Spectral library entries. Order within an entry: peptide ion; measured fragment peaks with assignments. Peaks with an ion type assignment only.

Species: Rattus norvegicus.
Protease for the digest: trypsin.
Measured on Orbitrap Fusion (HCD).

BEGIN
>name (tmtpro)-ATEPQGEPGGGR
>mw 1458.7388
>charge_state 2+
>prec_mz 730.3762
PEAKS
155.081=2 [internal-PG]
158.092=4 [y1-NH3]
175.119=15 [y1]
215.114=3 [y2-NH3]
226.118=4 [internal-PQ]
269.124=6 [internal-PGGG]
272.135=3 [y3-NH3]
283.140=3 [internal-PQG]
305.214=11 [intact tag]
329.157=3 [y4-NH3]
348.256=11 [a1]
376.251=24 [b1]
412.182=9 [internal-EPQG]
426.209=28 [y5-NH3]
443.236=100 [y5]
477.299=14 [b2]
572.278=4 [y6]
578.346=13 [a3]
588.332=4 [b3-H2O]
606.341=44 [b3]
612.271=3 [y7-NH3]
629.299=10 [y7]
721.370=7 [parent-H2O++]
757.359=3 [y8]
803.459=2 [a5]
831.451=6 [b5]
836.401=2 [y9-H2O]
837.386=6 [y9-NH3]
854.411=75 [y9]
888.473=4 [b6]
983.452=5 [y10]
989.522=6 [a7]
1017.516=19 [b7]
1084.500=15 [y11]
END
Certainty: very high